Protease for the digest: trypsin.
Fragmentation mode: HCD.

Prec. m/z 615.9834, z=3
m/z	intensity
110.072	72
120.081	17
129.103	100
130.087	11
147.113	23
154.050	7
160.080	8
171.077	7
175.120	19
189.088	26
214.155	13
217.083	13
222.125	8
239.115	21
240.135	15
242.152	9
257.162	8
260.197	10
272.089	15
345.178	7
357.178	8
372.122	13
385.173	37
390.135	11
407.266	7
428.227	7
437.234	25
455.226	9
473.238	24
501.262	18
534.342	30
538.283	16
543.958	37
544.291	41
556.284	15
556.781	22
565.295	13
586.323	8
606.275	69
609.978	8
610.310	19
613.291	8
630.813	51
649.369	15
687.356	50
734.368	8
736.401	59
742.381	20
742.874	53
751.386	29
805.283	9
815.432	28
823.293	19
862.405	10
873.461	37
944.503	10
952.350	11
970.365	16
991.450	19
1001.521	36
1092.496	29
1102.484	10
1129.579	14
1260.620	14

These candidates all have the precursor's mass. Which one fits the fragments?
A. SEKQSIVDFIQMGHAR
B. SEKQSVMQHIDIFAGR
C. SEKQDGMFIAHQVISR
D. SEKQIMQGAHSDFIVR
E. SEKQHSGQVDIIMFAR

Option D. Number of matched b and y ions: 7 for A, 7 for B, 7 for C, 20 for D and 7 for E.

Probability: 99%
Fragment assignments:
- y1+ +R, 175.12
- y4+ +FIV, 534.34
- y5+ +D, 649.37
- y6+ +S, 736.40
- y7+ +H, 873.46
- y7++, 437.23
- y8+ +A, 944.50
- y9+ +G, 1001.52
- y9++, 501.26
- y10+ +Q, 1129.58
- y10++, 565.30
- y11+ +M, 1260.62
- y11++, 630.81
- y12++ +I, 687.36
- y13++ +Q, 751.39
- y14++ +K, 815.43
- y14+++, 543.96
- b2+ +SE, 217.08
- b3+ +K, 345.18
- b4+ +Q, 473.24
- b5+ +I, 586.32
- y2-NH3+, 257.16
- y7-H2O++, 428.23
- y10-H2O++, 556.28
- y10-NH3++, 556.78
- y13-H2O++, 742.38
- y13-NH3++, 742.87
- b4-H2O+, 455.23
- a2+, 189.09
- p-H2O+++, 609.98
- p-NH3+++, 610.31
- int QI-CO, 214.16
- int QI, 242.15
- Imm-H, 110.07
- Imm-F, 120.08
- y14+++ isotope, 544.29